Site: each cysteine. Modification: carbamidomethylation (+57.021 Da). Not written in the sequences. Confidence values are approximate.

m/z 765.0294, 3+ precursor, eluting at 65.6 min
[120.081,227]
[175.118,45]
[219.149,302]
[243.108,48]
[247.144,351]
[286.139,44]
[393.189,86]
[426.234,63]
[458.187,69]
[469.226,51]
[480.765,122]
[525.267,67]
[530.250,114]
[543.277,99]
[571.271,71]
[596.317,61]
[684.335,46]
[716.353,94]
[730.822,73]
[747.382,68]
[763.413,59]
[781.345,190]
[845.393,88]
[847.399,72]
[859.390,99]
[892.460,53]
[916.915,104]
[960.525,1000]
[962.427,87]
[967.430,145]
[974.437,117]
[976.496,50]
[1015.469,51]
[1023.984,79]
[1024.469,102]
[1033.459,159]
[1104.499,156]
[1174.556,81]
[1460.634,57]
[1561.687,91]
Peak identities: 175.118: y1 +R | 393.189: y3 +SM | 530.250: y4 +H | 716.353: y6 +SV | 845.393: y7 +E | 974.437: y8 +E | 1174.556: y10 +SL | 1460.634: y13 +GND | 730.822: y13²⁺ | 1561.687: y14 +T | 781.345: y14²⁺ | 859.390: y16²⁺ +GV | 916.915: y17²⁺ +D | 967.430: y18²⁺ +T | 1023.984: y19²⁺ +L | 247.144: b2 +VF | 1015.469: y19-NH3²⁺ | 219.149: a2 | 120.081: Imm-F
Putative peptide: VFLTDGVTGNDSLEESVHSMR - 99%
Mods: none
Elemental formula: C96H153N27O36S
Monoisotopic mass: 2292.0692 Da
Precursor error: -1.2 ppm
Bond coverage: 13 of 20
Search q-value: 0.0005
Source protein: Collagen alpha-2(VI) chain (Col6a2, A6JKC0)
Organism: Rattus norvegicus
Measured neutral mass: 2292.066 Da
Order not shown by the fragments: V1-F2, G6-V7, G9-D11, S12-L13, S16-V17, S19-M20

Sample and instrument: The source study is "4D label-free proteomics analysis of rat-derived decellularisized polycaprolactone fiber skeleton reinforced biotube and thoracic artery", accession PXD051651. The sample under study is from Rattus norvegicus. Sample details: material: decellularized polycaprolactone fiber reinforced biotube. Enzymatic digestion was performed using trypsin. Measured on Orbitrap Fusion (HCD).